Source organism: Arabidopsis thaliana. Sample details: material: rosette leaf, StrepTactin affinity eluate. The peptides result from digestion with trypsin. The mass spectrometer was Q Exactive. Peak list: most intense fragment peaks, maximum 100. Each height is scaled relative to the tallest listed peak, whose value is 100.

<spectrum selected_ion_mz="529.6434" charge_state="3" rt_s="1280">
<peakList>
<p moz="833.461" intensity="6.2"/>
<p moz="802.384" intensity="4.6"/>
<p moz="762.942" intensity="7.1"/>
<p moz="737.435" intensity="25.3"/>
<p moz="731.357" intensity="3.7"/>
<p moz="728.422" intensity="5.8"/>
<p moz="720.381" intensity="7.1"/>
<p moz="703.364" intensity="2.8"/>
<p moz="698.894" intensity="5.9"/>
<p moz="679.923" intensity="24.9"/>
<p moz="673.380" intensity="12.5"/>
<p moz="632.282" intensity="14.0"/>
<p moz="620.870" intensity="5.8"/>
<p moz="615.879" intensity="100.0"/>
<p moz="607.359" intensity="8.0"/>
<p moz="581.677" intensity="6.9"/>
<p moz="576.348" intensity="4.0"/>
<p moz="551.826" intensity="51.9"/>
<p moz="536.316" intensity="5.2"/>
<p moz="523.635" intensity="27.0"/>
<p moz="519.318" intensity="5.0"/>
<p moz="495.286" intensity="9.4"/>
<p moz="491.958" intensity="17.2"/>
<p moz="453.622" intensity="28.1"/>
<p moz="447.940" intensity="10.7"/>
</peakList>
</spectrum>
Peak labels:
| m/z | ion |
|---|---|
| 720.381 | y7 |
| 833.461 | y8 |
| 495.286 | y9++ |
| 551.826 | y10++ |
| 615.879 | y11++ |
| 679.923 | y12++ |
| 737.435 | y13++ |
| 491.958 | y13+++ |
| 576.348 | b10++ |
| 607.359 | y11-NH3++ |
| 728.422 | y13-H2O++ |
| 523.635 | precursor-H2O+++ |
Candidate: (+42.01)-ADKKIRIGINGFGR
P(correct): 98%
Other candidates: n/a
Modified residues: acetylation on the N-terminus
Calculated mass: 1585.9053 Da
Explained intensity: 72%
Bonds covered: 8 of 13